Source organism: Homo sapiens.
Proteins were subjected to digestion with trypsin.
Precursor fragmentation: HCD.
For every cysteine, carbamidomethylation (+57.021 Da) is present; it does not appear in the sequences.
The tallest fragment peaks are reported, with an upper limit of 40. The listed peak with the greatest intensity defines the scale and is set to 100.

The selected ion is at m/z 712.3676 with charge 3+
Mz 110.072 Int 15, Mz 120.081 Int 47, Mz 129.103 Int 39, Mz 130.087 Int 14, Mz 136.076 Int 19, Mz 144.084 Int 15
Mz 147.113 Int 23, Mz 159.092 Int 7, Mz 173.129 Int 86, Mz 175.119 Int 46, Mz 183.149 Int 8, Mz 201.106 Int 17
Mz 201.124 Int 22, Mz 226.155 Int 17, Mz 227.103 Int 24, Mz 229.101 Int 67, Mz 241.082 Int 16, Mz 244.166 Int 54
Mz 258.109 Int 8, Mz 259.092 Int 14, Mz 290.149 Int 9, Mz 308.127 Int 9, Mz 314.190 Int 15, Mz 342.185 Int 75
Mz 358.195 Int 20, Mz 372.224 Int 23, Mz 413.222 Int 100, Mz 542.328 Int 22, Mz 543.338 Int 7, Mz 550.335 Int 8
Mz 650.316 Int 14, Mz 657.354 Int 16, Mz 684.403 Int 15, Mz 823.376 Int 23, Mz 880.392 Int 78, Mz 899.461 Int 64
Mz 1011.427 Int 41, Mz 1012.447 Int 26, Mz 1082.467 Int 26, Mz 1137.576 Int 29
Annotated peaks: 173.129 = a2, 899.461 = y10, 244.166 = y2, 120.081 = imm F, 129.103 = y1-H2O, 1137.576 = b12, 372.224 = y4, 147.113 = y1, 542.328 = y6, 201.124 = b2, 226.155 = y2-H2O, 657.354 = y7, 110.072 = imm H, 130.087 = y1-NH3
Proposed sequence: SLFSSHPPLGGGVGGQDGLGAPK (high, 90%)
PTMs: none | Molecular formula: C94H147N27O30 | Share of listed intensity explained: 40% | Cleavages seen: 8 of 22 | Protein: Kelch-like protein 14 (KLHL14, Q9P2G3) | Protein positions: 60-82 | Precursor neutral mass: 2134.081 Da